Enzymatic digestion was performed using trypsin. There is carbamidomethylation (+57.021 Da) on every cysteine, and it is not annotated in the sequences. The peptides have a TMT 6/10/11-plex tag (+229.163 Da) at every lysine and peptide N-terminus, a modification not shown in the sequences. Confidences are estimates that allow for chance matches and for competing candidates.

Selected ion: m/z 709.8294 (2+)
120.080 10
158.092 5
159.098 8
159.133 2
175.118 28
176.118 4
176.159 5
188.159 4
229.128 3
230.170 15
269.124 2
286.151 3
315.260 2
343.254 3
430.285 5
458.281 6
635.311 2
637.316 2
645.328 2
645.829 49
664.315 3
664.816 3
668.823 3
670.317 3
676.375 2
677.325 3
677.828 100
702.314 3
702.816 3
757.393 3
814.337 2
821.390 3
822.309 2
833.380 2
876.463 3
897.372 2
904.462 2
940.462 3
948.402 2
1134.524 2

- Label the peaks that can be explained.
  158.09 [y1-NH3]; 175.12 [y1]; 230.17 [cleaved tag]; 286.15 [y2-H2O]; 315.26 [a1]; 343.25 [b1]; 430.29 [a2]; 458.28 [b2]; 677.83 [precursor-CH4SO(2+)]; 757.39 [b5-CH4SO]; 814.34 [y6]; 821.39 [b5]; 897.37 [y7-CH4SO]

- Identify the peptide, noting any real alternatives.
  LDM[Oxidation]SEYMER (99%)